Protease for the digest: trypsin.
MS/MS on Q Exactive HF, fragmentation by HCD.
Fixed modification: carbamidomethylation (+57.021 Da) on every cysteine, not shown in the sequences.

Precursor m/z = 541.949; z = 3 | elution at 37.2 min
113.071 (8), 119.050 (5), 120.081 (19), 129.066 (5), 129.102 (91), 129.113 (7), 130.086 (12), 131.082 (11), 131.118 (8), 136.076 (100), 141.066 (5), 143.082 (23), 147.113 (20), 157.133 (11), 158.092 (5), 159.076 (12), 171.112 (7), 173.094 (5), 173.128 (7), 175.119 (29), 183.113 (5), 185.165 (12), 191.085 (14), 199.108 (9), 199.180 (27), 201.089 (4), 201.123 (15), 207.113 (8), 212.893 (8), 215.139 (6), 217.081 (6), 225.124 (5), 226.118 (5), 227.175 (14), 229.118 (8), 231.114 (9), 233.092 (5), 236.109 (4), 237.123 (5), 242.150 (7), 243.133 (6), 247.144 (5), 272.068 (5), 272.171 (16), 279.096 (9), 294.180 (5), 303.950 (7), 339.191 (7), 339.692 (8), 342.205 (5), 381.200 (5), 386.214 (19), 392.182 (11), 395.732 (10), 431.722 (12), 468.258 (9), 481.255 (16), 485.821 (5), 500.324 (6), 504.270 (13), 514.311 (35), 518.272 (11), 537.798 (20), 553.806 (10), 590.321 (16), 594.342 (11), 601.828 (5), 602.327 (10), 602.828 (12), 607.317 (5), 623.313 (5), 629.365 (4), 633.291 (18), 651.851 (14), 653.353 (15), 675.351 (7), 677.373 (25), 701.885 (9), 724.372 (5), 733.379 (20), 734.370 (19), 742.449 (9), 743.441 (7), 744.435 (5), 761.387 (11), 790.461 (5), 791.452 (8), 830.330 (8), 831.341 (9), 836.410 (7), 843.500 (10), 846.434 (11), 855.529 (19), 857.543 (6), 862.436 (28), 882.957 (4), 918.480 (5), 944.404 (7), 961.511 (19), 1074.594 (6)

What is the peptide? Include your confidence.
1. GTYDILVTKDNQTR [0.99]

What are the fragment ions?
immonium R: 129.113
a2: 131.082
immonium Y: 136.076
b2-H2O: 141.066
y1-NH3: 158.092
b2: 159.076
y1: 175.119
y6++: 381.200
y3-H2O: 386.214
internal YDI: 392.182
y7++: 431.722
y8++: 481.255
y4: 518.272
y9++: 537.798
y10++: 594.342
y5: 633.291
y11++: 651.851
y12-H2O++: 724.372
y12++: 733.379
y6: 761.387
y7: 862.436
y8: 961.511
y9: 1074.594

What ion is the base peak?
The ion at m/z 136.076 is immonium Y, corresponding to the immonium ion of tyrosine.